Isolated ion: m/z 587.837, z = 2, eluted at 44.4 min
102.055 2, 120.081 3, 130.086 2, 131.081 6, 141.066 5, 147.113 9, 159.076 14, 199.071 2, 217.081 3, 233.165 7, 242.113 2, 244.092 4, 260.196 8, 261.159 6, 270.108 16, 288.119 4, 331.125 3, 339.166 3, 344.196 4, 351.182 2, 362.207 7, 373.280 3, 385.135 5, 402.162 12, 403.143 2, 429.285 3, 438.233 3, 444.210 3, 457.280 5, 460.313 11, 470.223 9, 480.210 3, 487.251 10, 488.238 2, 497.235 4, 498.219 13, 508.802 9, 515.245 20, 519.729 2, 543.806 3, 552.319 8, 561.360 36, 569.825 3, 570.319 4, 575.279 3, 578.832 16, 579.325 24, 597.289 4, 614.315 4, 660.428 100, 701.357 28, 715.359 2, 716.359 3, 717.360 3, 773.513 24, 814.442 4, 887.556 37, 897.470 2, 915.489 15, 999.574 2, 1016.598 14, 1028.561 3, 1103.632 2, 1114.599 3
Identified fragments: y1 147.113 | y2 260.196 | y3 373.280 | y4 460.313 | y5 561.360 | y6 660.428 | y7 773.513 | y8 887.556 | y9 1016.598 | y9(2+) 508.802 | y10 1103.632 | y10(2+) 552.319 | b2 159.076 | b3 288.119 | b4 402.162 | b5 515.245 | b6 614.315 | b7 715.359 | b10 1028.561 | y1-NH3 130.086 | y9-NH3 999.574 | y10-NH3(2+) 543.806 | b2-H2O 141.066 | b3-H2O 270.108 | b4-NH3 385.135 | b5-H2O 497.235 | b5-NH3 498.219 | b6-NH3 597.289 | b9-H2O 897.470 | a2 131.081 | a5 487.251 | precursor-H2O(2+) 578.832 | precursor-NH3(2+) 579.325 | internal-SE-H2O 199.071 | internal-SE 217.081 | internal-EN 244.092 | internal-SEN 331.125 | internal-SENI 444.210 | Imm-E 102.055
Peptide matches: {"ASENIVTSILK": "99%"}
Modifications: none | Molecular formula: C51H91N13O18 | Calculated monoisotopic mass: 1173.6605 Da | Explained intensity: 78%

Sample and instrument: Sample conditions: run type: standard. Fragmentation method: HCD. The sample consists of synthetic peptides.